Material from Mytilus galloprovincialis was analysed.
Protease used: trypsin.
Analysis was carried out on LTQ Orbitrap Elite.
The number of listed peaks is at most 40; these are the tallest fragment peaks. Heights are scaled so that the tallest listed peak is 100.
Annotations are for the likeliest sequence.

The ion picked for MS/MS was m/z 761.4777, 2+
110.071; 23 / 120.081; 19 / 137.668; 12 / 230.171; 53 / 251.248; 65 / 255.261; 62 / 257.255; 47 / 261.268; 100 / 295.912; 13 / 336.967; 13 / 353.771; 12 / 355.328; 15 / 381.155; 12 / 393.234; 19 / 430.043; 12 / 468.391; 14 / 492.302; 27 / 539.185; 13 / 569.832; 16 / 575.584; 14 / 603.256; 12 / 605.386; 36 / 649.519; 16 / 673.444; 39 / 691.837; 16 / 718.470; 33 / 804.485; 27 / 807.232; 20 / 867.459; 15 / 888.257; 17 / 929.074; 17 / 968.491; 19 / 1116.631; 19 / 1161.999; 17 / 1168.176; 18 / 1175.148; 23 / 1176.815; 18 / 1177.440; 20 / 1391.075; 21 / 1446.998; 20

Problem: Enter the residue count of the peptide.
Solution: 9 residues in total.

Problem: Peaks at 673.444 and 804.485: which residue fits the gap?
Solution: That is a gap of 131.041, so it matches methionine (M) (residue mass 131.040).

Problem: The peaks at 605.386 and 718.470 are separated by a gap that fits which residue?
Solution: With a residue mass of 113.084, leucine or isoleucine (L/I) matches the gap of 113.084.

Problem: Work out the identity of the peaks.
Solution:
  230.171 cleaved tag
  393.234 b1
  492.302 b2
  605.386 b3
  673.444 y4
  718.470 b4
  804.485 y5

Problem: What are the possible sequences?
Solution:
#1 [TMT6plex]-YVLIMPLSK[TMT6plex]	high

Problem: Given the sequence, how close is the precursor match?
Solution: m/z calculated: 761.4776. Resulting error: +0.2 ppm.

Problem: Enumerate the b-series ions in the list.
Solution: b1, b2, b3 and b4.